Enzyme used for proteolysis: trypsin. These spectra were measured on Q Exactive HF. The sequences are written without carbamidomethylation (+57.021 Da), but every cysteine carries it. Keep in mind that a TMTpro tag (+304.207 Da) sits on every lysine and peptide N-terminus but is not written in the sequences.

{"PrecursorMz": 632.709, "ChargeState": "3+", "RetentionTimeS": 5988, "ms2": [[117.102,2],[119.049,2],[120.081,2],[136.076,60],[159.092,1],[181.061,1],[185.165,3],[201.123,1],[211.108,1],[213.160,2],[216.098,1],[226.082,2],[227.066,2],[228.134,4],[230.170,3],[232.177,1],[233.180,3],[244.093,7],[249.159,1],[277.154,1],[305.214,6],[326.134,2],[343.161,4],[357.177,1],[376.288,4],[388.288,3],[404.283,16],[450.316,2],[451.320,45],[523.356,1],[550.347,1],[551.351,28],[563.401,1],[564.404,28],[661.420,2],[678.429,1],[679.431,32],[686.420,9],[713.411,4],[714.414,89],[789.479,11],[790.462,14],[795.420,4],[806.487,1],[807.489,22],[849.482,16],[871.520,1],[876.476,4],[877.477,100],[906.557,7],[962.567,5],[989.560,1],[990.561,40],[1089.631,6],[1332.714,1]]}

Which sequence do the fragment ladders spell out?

The uncharged mass of the precursor at m/z 632.709 (3+) is 1895.105 Da.

The y series goes from the C-terminus, and its starting value is water plus a proton (19.018):
y1 451.320: +432.302 = K(+304.21)
y2 564.404: +113.084 = L/I
y3 679.431: +115.027 = D
y4 807.489: +128.058 = Q
y5 906.557: +99.068 = V
The whole peptide (MH+) lies 989.56 above the last y ion, matching an unassigned stretch

The b series goes from the N-terminus, and its starting value is a proton (1.007):
b1 404.283: +403.276 = V with the terminal +304.21
b2 551.351: +147.068 = F
b3 714.414: +163.063 = Y
b4 877.477: +163.063 = Y
b5 990.561: +113.084 = L/I
b6 1089.631: +99.070 = V
b8 1332.714: +243.083 = a mass that would fit D + Q, or E + N, or G + W
Last b ion to MH+ minus water: 545.39 = a mass that would fit K(+304.21) + L/I

VFYYLVQDLK, calculated mass 1895.105 Da, is the peptide that was matched. The mass differences alone cannot distinguish L from I.

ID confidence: 99%
What each peak is:
877.477 → b4
714.414 → b3
136.076 → Imm-Y
451.320 → y1
990.561 → b5
679.431 → y3
551.351 → b2
564.404 → y2
807.489 → y4
849.482 → a4
404.283 → b1
790.462 → y4-NH3
789.479 → y4-H2O
686.420 → a3
244.093 → internal QD
906.557 → y5
305.214 → whole tag
1089.631 → b6
962.567 → a5
343.161 → internal VQD
228.134 → internal VQ
376.288 → a1
185.165 → internal LV-CO
120.081 → Imm-F
661.420 → y3-H2O
213.160 → internal LV
523.356 → a2
249.159 → internal YL-CO
277.154 → internal YL
1332.714 → b8
216.098 → internal QD-CO
357.177 → internal QDL